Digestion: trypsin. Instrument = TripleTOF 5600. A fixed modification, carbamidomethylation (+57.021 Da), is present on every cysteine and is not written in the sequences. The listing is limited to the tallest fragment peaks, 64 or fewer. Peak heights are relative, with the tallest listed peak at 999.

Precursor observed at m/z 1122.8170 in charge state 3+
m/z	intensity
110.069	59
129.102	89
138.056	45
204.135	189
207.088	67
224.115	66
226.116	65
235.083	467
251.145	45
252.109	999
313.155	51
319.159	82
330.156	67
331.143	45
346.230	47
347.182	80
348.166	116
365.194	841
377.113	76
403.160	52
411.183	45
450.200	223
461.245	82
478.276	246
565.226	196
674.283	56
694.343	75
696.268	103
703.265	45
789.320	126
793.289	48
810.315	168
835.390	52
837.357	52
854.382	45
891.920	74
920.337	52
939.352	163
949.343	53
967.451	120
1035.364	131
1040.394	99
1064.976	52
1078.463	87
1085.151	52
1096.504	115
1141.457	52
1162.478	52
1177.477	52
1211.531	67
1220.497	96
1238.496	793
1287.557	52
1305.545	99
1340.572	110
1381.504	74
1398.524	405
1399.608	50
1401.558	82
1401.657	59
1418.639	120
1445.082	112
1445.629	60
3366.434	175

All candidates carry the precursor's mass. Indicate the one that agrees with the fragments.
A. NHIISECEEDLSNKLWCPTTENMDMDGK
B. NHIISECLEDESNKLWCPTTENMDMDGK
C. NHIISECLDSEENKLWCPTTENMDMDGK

B, that is, NHIISECLEDESNKLWCPTTENMDMDGK. The b and y ion matches total 22 for A, 26 for B and 22 for C.

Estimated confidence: very strong, 99%
Assignments:
| m/z | ion |
|---|---|
| 204.135 | y2 +GK |
| 319.159 | y3 +D |
| 450.200 | y4 +M |
| 565.226 | y5 +D |
| 696.268 | y6 +M |
| 810.315 | y7 +N |
| 939.352 | y8 +E |
| 1040.394 | y9 +T |
| 1141.457 | y10 +T |
| 1238.496 | y11 +P |
| 1398.524 | y12 +C |
| 1078.463 | y18(2+) |
| 1401.558 | y23(2+) |
| 1445.082 | y24(2+) +S |
| 252.109 | b2 +NH |
| 365.194 | b3 +I |
| 478.276 | b4 +I |
| 694.343 | b6 +SE |
| 854.382 | b7 +C |
| 967.451 | b8 +L |
| 1096.504 | b9 +E |
| 1211.531 | b10 +D |
| 1340.572 | b11 +E |
| 835.390 | b14(2+) +SNK |
| 891.920 | b15(2+) +L |
| 1064.976 | b17(2+) +WC |
| 129.102 | y1-18 |
| 793.289 | y7-17 |
| 1220.497 | y11-18 |
| 1381.504 | y12-17 |
| 235.083 | b2-17 |
| 347.182 | b3-18 |
| 348.166 | b3-17 |
| 461.245 | b4-17 |
| 837.357 | b7-17 |
| 224.115 | a2 |
| 3366.434 | parent |
| 377.113 | SEC internal |
| 674.283 | PTTENM internal |
| 110.069 | immonium H |